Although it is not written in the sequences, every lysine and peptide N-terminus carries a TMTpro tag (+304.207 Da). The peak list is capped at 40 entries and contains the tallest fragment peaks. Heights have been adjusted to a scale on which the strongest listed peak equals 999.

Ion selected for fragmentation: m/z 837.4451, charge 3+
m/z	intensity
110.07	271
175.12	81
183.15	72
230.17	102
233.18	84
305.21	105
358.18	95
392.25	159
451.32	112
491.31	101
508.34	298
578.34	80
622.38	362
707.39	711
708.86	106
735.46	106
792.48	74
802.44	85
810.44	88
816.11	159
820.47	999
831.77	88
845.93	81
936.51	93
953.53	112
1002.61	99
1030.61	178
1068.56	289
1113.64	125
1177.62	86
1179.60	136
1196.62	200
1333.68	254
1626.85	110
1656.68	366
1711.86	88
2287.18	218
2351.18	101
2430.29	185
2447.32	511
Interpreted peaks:
110.07,immonium H
305.21,tag ion
358.18,internal PIM(ox)
392.25,b1
451.32,y1
491.31,b2
508.34,y2
578.34,b3
622.38,y3
707.39,b4
735.46,y4
792.48,a5
816.11,precursor-CH4SO^3
820.47,b5
831.77,precursor-NH3^3
845.93,y11^2
936.51,y5-NH3
953.53,y5
1002.61,a7
1030.61,b7
1068.56,y6
1113.64,b8-CH4SO
1179.60,y7-NH3
1196.62,y7
1333.68,y8
1626.85,y11-CH4SO
1711.86,b12-CH4SO
Top hit: SVSELPIM(ox)HQDW(diox)LNGK, probability 0.85; alternatively anything else, probability 0.15
Modifications: oxidation on M8 and dioxidation on W12
Elemental formula: C98[13C]14H178N24[15N]4O34S
Theoretical neutral mass: 2509.3132 Da
Precursor mass error: +0.1 ppm
Share of listed intensity explained: 72%
Backbone bonds with an ion: 14 of 15
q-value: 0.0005
Neutral mass: 2509.313 Da

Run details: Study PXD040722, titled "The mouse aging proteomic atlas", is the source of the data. The sample was taken from Mus musculus. Proteins were cut into peptides with trypsin. Spectrometer: Orbitrap Fusion Lumos.